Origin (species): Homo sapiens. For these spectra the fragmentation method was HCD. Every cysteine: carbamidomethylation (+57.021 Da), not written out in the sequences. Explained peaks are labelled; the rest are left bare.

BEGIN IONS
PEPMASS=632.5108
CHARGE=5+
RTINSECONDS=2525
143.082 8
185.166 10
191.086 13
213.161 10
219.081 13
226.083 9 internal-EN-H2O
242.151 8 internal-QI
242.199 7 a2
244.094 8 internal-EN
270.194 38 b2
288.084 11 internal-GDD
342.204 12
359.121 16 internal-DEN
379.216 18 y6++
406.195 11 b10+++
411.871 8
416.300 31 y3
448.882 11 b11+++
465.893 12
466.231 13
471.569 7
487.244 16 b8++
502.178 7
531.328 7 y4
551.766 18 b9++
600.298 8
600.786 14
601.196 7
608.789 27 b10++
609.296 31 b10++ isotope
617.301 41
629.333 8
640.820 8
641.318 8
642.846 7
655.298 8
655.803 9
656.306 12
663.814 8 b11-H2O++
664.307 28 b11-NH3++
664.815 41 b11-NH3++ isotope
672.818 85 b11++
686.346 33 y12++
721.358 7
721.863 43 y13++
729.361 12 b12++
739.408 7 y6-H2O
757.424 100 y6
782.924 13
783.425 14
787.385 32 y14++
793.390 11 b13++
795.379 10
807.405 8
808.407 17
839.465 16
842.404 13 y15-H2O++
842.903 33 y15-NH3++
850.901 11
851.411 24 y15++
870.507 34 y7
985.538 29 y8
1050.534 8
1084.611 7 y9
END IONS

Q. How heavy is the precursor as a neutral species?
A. The value is 3157.518 Da, the product of (m/z − 1.00728) and 5.

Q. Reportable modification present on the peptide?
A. Yes, this peptide has oxidation on M7.

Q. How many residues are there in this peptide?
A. 27 residues.

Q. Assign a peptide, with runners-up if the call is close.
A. RLPKSEM[+15.9949]DENQIQMAGDDVDLPEDLRK
Certainty: 0.99

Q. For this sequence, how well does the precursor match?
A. Calculated m/z: 632.5077; error: +4.9 ppm.